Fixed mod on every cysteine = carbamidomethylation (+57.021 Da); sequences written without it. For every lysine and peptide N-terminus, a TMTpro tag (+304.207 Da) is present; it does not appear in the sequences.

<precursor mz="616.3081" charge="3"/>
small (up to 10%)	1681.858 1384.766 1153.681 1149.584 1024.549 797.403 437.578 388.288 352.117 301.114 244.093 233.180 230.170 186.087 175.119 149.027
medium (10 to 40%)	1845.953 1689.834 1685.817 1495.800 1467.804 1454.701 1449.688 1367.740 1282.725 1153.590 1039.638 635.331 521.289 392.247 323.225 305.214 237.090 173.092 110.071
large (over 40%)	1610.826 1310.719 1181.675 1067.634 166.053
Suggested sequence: SENKNEGQDAM[Oxidation]
Conf.: 0.99
Mods: oxidation on M11
Monoisotopic mass: 1845.9024 Da
Explained intensity: 72%
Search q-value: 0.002
Source protein: Neuroplastin (Nptn, P97546)
Protein's organism: Rattus norvegicus
Observed mass: 1845.902 Da
Ion assignments: 166.053 (y1), 1610.826 (b9), 1067.634 (b4), 1310.719 (b6), 1181.675 (b5), 1367.740 (b7), 237.090 (y2), 1495.800 (b8), 173.092 (y2-CH4SO), 1039.638 (a4), 1282.725 (a6), 521.289 (b2), 305.214 (cleaved tag), 1467.804 (a8), 635.331 (b3), 392.247 (b1), 244.093 (internal-EN), 797.403 (b9-NH3^2), 1681.858 (b10), 301.114 (internal-NEG), 352.117 (y3), 186.087 (internal-GQ), 1153.681 (a5)

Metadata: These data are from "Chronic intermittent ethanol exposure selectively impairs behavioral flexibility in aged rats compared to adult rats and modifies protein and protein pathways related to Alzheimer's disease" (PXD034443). Species of origin: Rattus norvegicus. Experimental condition: material: hippocampus; time: aged (70 weeks old at start); tmt mix: ethanol gavage and water gavage rats; fraction: 15. Digested with trypsin. The mass spectrometer used for acquisition was Q Exactive HF.